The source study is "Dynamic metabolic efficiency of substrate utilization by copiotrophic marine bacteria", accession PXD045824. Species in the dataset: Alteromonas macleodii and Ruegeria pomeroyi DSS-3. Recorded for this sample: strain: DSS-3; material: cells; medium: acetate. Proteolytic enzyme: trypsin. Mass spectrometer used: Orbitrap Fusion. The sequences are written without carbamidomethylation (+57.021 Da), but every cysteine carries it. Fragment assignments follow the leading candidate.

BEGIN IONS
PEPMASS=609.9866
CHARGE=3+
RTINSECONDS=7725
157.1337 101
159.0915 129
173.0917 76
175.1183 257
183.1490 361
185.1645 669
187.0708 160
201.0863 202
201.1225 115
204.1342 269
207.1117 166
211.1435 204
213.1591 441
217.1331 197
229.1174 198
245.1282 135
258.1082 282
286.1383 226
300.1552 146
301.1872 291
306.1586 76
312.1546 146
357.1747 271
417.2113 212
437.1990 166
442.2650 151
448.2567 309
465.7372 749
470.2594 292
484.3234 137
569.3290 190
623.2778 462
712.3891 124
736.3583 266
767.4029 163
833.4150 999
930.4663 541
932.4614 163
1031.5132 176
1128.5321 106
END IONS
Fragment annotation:
159.0915 imm(W)
175.1183 y1
183.1490 PI-CO internal
185.1645 a2
187.0708 GE internal
201.1225 EV-CO internal
211.1435 PI internal
213.1591 b2
229.1174 EV internal
258.1082 AGE internal
286.1383 GEV internal
306.1586 y2
357.1747 AGEV internal
417.2113 y6²⁺
437.1990 y3
442.2650 a5
465.7372 y7²⁺
470.2594 b5
569.3290 b6
623.2778 y4
736.3583 y5
833.4150 y6
930.4663 y7
1031.5132 y8
1128.5321 y9-H2O
Proposed sequence: VLAGEVLDTPPIWMMR, very high, 99%
Precursor error: -2.4 ppm
Bonds covered: 11 of 15
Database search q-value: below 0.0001
Stretches of unproven order: V1-L2, A3-E5, L7-D8